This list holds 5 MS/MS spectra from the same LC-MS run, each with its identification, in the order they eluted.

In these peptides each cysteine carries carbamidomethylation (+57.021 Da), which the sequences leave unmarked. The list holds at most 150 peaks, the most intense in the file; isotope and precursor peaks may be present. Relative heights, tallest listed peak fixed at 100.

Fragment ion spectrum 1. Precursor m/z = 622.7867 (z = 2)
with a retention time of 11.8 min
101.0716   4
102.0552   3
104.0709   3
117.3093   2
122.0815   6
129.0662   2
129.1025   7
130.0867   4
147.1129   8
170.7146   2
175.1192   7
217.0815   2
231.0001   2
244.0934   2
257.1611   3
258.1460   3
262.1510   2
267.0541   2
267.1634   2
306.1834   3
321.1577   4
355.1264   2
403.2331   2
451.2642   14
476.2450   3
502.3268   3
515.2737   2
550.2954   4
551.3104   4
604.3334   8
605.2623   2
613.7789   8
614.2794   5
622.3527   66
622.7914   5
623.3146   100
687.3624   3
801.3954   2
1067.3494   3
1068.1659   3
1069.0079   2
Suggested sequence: ENEANHFQQK
Conf.: 95%
Mass error: +0.5 ppm
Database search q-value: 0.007
Labelled peaks: 101.0716 [imm(Q)], 102.0552 [a1], 129.1025 [y1-H2O], 130.0867 [y1-NH3], 147.1129 [y1], 244.0934 [b2], 257.1611 [y2-H2O], 258.1460 [y2-NH3], 355.1264 [b3-H2O], 403.2331 [y3], 550.2954 [y4], 613.7789 [parent-H2O++], 614.2794 [parent-H2O++ 13C], 622.7914 [parent++], 687.3624 [y5], 801.3954 [y6]

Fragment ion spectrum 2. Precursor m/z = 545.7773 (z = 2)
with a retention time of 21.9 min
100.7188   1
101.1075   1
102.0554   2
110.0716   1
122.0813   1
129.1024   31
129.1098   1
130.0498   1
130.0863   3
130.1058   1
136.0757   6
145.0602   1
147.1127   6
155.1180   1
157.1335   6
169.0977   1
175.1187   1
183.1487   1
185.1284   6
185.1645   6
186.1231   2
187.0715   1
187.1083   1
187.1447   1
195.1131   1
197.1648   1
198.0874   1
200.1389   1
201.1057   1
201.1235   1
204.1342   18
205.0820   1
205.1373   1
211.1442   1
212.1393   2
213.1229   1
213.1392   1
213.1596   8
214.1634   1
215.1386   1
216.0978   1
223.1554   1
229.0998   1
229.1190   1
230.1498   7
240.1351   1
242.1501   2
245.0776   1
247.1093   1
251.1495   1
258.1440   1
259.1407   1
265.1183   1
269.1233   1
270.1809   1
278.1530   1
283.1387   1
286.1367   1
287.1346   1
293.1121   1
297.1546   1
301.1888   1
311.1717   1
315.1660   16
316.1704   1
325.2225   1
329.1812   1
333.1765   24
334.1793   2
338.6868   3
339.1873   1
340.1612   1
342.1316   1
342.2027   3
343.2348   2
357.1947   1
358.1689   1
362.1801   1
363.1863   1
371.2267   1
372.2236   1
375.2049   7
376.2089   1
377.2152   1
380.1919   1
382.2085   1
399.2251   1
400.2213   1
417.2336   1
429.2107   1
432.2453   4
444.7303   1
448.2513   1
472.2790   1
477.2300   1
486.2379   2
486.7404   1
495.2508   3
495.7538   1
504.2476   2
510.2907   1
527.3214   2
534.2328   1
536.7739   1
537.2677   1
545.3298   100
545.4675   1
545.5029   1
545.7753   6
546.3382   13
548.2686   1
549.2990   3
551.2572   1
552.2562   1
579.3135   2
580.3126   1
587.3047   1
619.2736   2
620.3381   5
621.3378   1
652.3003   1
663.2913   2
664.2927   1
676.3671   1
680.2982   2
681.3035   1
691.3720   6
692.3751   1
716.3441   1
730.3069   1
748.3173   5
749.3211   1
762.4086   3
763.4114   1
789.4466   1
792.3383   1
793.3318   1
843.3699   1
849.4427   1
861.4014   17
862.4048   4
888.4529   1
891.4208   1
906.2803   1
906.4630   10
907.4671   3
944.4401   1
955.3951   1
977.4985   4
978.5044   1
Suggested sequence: TKLEDEPMK
Conf.: 99%
Mass error: +2.2 ppm
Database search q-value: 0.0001
Labelled peaks: 101.1075 [imm(K)], 102.0554 [imm(E)], 129.1024 [y1-H2O], 130.0863 [y1-NH3], 147.1127 [y1], 212.1393 [b2-H2O], 213.1229 [b2-NH3], 230.1498 [b2], 278.1530 [y2], 325.2225 [b3-H2O], 342.1316 [int(DEP)], 343.2348 [b3], 357.1947 [y3-H2O], 371.2267 [int(KLE)], 375.2049 [y3], 376.2089 [y3 13C], 472.2790 [b4], 486.2379 [y4-H2O], 495.2508 [y8++], 495.7538 [y8++ 13C], 504.2476 [y4], 536.7739 [parent-H2O++], 537.2677 [parent-NH3++], 545.7753 [parent++], 587.3047 [b5], 619.2736 [y5], 716.3441 [b6], 730.3069 [y6-H2O], 748.3173 [y6], 749.3211 [y6 13C], 861.4014 [y7], 862.4048 [y7 13C], 944.4401 [b8]
Looks chimeric with: IAGSAAATATTR, 2+, precursor 545.80. Ions: 175.1187 [y1], 185.1284 [b2], 242.1501 [b3], 329.1812 [b4], 377.2152 [y3], 400.2213 [b5], 448.2513 [y4], 549.2990 [y5], 620.3381 [y6], 691.3720 [y7], 762.4086 [y8], 849.4427 [y9], 906.4630 [y10], 977.4985 [y11]

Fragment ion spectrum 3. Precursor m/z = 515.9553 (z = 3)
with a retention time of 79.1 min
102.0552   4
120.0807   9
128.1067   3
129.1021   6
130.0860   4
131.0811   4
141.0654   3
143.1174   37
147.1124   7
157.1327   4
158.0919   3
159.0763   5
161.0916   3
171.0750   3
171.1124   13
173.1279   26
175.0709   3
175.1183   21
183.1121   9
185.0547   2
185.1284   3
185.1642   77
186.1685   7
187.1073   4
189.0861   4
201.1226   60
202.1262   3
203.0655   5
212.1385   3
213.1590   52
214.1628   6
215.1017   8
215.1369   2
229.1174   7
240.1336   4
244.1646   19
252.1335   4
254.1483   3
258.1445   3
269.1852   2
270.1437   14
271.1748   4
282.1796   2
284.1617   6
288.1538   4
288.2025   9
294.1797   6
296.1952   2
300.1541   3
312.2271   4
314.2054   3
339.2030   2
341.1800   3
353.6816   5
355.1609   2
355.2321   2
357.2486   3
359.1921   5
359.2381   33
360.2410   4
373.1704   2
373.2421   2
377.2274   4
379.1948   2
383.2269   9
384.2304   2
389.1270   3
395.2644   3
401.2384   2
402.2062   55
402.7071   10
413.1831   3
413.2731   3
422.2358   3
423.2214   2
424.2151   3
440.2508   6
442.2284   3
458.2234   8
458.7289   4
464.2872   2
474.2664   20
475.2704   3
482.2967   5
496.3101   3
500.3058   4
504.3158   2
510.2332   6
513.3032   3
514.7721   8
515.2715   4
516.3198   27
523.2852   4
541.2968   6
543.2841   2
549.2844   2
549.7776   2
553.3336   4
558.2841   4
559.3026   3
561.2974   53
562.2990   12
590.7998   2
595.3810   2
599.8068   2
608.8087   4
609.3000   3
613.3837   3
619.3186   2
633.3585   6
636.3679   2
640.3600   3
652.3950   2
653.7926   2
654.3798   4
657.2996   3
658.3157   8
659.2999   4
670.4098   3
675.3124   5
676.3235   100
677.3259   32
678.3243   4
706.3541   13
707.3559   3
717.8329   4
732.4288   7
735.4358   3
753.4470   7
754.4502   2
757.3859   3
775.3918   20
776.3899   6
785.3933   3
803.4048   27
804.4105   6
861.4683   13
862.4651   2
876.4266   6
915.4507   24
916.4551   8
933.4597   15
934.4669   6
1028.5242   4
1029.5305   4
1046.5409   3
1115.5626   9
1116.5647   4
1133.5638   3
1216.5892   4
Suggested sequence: VLVTSLGTVDSDALR
Conf.: 99%
Mass error: +2.0 ppm
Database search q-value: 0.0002
Labelled peaks: 131.0811 [int(GT-CO)], 141.0654 [int(GT-H2O)], 143.1174 [int(LG-CO)], 157.1327 [int(AL-CO)], 158.0919 [y1-NH3], 159.0763 [int(GT)], 161.0916 [int(TS-CO)], 171.0750 [int(TS-H2O)], 171.1124 [int(LG)], 173.1279 [int(VT-CO)], 175.0709 [int(DS-CO)], 175.1183 [y1], 183.1121 [int(VT-H2O)], 185.0547 [int(DS-H2O)], 185.1284 [int(AL)], 185.1642 [a2], 186.1685 [a2 13C], 187.1073 [int(VD-CO)], 189.0861 [int(TS)], 201.1226 [int(VT)], 202.1262 [int(VT) 13C], 203.0655 [int(DS)], 213.1590 [b2], 214.1628 [b2 13C], 215.1017 [int(VD)], 240.1336 [int(SLG-H2O)], 258.1445 [int(SLG)], 270.1437 [int(VTS-H2O)], 271.1748 [y2-NH3], 288.1538 [int(VTS)], 288.2025 [y2], 296.1952 [int(LVT-H2O)], 300.1541 [int(DAL)], 312.2271 [b3], 314.2054 [int(LVT)], 359.1921 [int(TSLG)], 359.2381 [y3], 360.2410 [y3 13C], 373.1704 [int(GTVD)], 379.1948 [y7-H2O++], 389.1270 [int(DSDA)], 395.2644 [b4-H2O], 401.2384 [int(LVTS)], 413.2731 [b4], 458.2234 [y9-H2O++], 458.7289 [y9-H2O++ 13C], 474.2664 [y4], 475.2704 [y4 13C], 482.2967 [b5-H2O], 500.3058 [b5], 543.2841 [y5-H2O], 558.2841 [y11-H2O++], 561.2974 [y5], 562.2990 [y5 13C], 595.3810 [b6-H2O], 608.8087 [y12-H2O++], 609.3000 [y12-NH3++], 613.3837 [b6], 652.3950 [b7-H2O], 658.3157 [y6-H2O], 659.2999 [y6-NH3], 670.4098 [b7], 676.3235 [y6], 677.3259 [y6 13C], 678.3243 [y6 13C2], 753.4470 [b8-H2O], 754.4502 [b8-H2O 13C], 757.3859 [y7-H2O], 775.3918 [y7], 776.3899 [y7 13C], 915.4507 [y9-H2O], 916.4551 [y9-H2O 13C], 933.4597 [y9], 934.4669 [y9 13C], 1028.5242 [y10-H2O], 1029.5305 [y10-H2O 13C], 1046.5409 [y10], 1115.5626 [y11-H2O], 1116.5647 [y11-H2O 13C]

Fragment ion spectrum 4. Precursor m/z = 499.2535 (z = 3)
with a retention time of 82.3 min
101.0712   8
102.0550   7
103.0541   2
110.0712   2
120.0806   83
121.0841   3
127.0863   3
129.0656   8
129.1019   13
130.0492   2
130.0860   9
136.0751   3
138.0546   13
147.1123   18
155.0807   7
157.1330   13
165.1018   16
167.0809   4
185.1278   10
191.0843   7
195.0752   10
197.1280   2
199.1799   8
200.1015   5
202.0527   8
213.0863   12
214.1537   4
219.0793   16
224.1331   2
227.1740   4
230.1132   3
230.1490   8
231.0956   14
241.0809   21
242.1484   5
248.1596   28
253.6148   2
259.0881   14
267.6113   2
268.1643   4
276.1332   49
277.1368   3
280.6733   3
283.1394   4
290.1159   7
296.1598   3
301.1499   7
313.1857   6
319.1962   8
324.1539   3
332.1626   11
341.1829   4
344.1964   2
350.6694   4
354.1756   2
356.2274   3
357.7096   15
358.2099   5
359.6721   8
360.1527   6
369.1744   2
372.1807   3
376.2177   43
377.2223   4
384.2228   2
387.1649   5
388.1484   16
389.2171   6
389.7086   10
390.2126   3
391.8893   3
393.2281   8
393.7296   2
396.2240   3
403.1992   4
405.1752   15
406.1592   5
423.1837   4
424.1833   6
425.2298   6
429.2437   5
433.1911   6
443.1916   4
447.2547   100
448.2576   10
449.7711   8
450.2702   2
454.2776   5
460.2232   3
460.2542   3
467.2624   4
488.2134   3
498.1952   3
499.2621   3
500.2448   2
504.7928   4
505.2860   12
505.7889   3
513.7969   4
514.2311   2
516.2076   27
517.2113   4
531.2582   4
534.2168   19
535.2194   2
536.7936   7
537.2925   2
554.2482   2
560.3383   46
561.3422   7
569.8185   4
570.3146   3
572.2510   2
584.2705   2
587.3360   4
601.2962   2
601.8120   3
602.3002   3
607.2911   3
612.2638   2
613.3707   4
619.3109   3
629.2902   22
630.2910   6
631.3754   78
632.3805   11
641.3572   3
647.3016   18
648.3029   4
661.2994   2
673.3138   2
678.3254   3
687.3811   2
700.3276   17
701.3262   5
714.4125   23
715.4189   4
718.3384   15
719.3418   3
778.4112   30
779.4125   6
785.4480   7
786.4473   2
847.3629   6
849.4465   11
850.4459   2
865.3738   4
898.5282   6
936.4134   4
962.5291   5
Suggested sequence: EEFQLAM[Oxidation]ALAGATK
Conf.: 99%
Mass error: -0.1 ppm
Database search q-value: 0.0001
Labelled peaks: 101.0712 [imm(Q)], 102.0550 [a1], 120.0806 [imm(F)], 121.0841 [imm(F) 13C], 129.0656 [int(AG)], 129.1019 [y1-H2O], 130.0860 [y1-NH3], 147.1123 [y1], 157.1330 [int(LA-CO)], 185.1278 [int(LA)], 191.0843 [int(AM[Oxidation]-CO)], 200.1015 [int(AGA)], 214.1537 [int(QL-CO)], 219.0793 [int(AM[Oxidation])], 224.1331 [y5++], 230.1132 [int(GAT)], 230.1490 [y2-H2O], 231.0956 [a2], 241.0809 [b2-H2O], 242.1484 [int(QL)], 248.1596 [y2], 259.0881 [b2], 276.1332 [int(FQ)], 277.1368 [int(FQ) 13C], 280.6733 [y6++], 290.1159 [int(AM[Oxidation]A)], 301.1499 [int(AGAT)], 313.1857 [int(QLA)], 319.1962 [y3], 332.1626 [int(LAM[Oxidation])], 357.7096 [y8-CH4SO++], 358.2099 [y4-H2O], 376.2177 [y4], 377.2223 [y4 13C], 387.1649 [int(EFQ-H2O)], 388.1484 [b3-H2O], 389.2171 [int(FQL)], 389.7086 [y8++], 390.2126 [y8++ 13C], 393.2281 [y9-CH4SO++], 393.7296 [y9-CH4SO++ 13C], 403.1992 [int(LAM[Oxidation]A)], 405.1752 [int(EFQ)], 406.1592 [b3], 425.2298 [y9++], 429.2437 [y5-H2O], 447.2547 [y5], 448.2576 [y5 13C], 460.2232 [int(QLAM[Oxidation])], 460.2542 [int(FQLA)], 516.2076 [b4-H2O], 517.2113 [b4-H2O 13C], 534.2168 [b4], 535.2194 [b4 13C], 536.7936 [y11-H2O++], 537.2925 [y11-H2O++ 13C], 560.3383 [y6], 561.3422 [y6 13C], 613.3707 [y7-H2O], 619.3109 [a5], 629.2902 [b5-H2O], 630.2910 [b5-H2O 13C], 631.3754 [y7], 632.3805 [y7 13C], 647.3016 [b5], 648.3029 [b5 13C], 700.3276 [b6-H2O], 701.3262 [b6-H2O 13C], 714.4125 [y8-CH4SO], 715.4189 [y8-CH4SO 13C], 718.3384 [b6], 719.3418 [b6 13C], 778.4112 [y8], 779.4125 [y8 13C], 785.4480 [y9-CH4SO], 786.4473 [y9-CH4SO 13C], 847.3629 [b7-H2O], 849.4465 [y9], 850.4459 [y9 13C], 865.3738 [b7], 898.5282 [y10-CH4SO], 936.4134 [b8], 962.5291 [y10]

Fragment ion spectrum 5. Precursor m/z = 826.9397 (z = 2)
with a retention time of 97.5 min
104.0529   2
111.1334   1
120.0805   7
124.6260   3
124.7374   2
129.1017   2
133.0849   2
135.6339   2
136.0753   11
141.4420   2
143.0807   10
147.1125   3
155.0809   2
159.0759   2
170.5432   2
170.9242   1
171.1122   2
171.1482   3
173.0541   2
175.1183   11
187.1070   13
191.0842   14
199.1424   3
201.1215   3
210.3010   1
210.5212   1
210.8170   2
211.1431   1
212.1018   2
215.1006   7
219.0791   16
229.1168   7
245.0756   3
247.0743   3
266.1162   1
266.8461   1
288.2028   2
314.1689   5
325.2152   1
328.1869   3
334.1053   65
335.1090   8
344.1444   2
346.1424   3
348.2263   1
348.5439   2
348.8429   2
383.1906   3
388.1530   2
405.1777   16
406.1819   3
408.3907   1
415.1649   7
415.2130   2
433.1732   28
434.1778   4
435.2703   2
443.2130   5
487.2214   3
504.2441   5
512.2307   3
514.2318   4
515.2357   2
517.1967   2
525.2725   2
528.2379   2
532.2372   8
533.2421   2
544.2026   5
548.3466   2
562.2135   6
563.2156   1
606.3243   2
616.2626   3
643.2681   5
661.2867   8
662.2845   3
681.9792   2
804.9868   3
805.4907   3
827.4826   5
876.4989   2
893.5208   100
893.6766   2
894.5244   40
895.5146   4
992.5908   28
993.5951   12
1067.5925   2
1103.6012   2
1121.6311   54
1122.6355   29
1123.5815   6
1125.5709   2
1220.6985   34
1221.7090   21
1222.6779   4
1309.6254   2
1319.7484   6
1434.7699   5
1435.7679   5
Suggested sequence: SMDVVEVPTFLFIR
Conf.: 99%
Mass error: +0.3 ppm
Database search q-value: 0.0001
Labelled peaks: 104.0529 [imm(M)], 120.0805 [imm(F)], 171.1482 [int(VV-CO)], 175.1183 [y1], 187.1070 [int(DV-CO)], 191.0842 [a2], 199.1424 [int(VV)], 201.1215 [int(VE-CO)], 215.1006 [int(DV)], 219.0791 [b2], 229.1168 [int(VE)], 247.0743 [int(MD)], 288.2028 [y2], 314.1689 [int(DVV)], 328.1869 [int(VVE)], 334.1053 [b3], 335.1090 [b3 13C], 346.1424 [int(MDV)], 405.1777 [a4], 406.1819 [a4 13C], 415.1649 [b4-H2O], 433.1732 [b4], 434.1778 [b4 13C], 435.2703 [y3], 443.2130 [int(DVVE)], 504.2441 [a5], 514.2318 [b5-H2O], 515.2357 [b5-H2O 13C], 532.2372 [b5], 533.2421 [b5 13C], 606.3243 [int(PTFLF)], 643.2681 [b6-H2O], 661.2867 [b6], 662.2845 [b6 13C], 876.4989 [y7-NH3], 893.5208 [y7], 894.5244 [y7 13C], 992.5908 [y8], 993.5951 [y8 13C], 1121.6311 [y9], 1122.6355 [y9 13C], 1220.6985 [y10], 1221.7090 [y10 13C]

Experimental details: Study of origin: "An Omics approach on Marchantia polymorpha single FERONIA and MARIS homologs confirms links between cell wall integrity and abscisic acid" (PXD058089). The sample derives from Marchantia polymorpha. Sample details: run type: fraction series; material: thallus with rhizoids; pooled conditions: Tak-1, Tak-2, Mpfer-1, Mpmri-1; extract: strong cation exchange fractionation; fraction: SCX fraction 6. Protease: trypsin. Acquired on Q Exactive Plus with HCD.